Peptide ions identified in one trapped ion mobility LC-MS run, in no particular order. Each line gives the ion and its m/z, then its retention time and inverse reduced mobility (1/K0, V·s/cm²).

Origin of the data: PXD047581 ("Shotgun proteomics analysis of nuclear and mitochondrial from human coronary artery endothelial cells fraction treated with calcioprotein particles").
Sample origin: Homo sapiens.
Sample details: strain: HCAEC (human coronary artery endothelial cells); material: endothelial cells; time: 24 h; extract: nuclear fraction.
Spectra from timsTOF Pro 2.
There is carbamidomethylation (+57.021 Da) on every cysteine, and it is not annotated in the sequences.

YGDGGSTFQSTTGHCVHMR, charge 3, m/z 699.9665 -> 1/K0 0.921, RT 12.7 min
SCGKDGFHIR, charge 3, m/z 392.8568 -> 1/K0 0.722, RT 8.3 min
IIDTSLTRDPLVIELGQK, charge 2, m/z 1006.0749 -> 1/K0 1.223, RT 41.8 min